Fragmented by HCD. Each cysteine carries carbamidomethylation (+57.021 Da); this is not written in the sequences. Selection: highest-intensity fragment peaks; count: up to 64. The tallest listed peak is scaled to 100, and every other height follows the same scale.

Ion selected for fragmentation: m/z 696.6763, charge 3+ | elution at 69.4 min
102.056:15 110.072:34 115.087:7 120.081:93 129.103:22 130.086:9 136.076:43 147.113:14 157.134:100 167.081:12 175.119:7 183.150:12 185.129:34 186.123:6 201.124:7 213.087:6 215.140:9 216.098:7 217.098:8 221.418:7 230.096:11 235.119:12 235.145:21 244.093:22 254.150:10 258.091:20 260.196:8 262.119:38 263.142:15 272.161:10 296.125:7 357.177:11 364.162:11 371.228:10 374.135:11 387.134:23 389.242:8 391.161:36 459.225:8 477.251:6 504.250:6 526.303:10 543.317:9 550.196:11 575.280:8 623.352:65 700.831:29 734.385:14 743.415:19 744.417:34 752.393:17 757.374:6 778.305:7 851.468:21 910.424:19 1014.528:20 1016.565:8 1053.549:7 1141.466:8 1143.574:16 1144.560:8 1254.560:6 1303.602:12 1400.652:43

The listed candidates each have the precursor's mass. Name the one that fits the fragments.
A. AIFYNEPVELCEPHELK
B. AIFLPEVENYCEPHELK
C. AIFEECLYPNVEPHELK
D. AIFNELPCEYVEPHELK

AIFNELPCEYVEPHELK, listed as D.

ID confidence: firm, 99%
Fragment assignments: 102.056 (immonium E) | 110.072 (immonium H) | 120.081 (immonium F) | 129.103 (y1-H2O+) | 130.086 (y1-NH3+) | 136.076 (immonium Y) | 147.113 (y1+) | 157.134 (a2+) | 185.129 (b2+) | 216.098 (int(NE-CO)) | 230.096 (int(PC-CO)) | 235.119 (int(PH)) | 244.093 (int(NE)) | 258.091 (int(PC)) | 260.196 (y2+) | 262.119 (int(FN)) | 357.177 (int(NEL)) | 364.162 (int(EPH)) | 371.228 (y3-H2O+) | 387.134 (int(PCE)) | 389.242 (y3+) | 391.161 (int(FNE)) | 504.250 (int(IFNE)) | 526.303 (y4+) | 550.196 (int(PCEY)) | 575.280 (b5+) | 623.352 (y5+) | 700.831 (y11++) | 734.385 (y6-H2O+) | 752.393 (y6+) | 757.374 (y12++) | 778.305 (int(PCEYVE)) | 851.468 (y7+) | 1014.528 (y8+) | 1143.574 (y9+) | 1303.602 (y10+) | 1400.652 (y11+)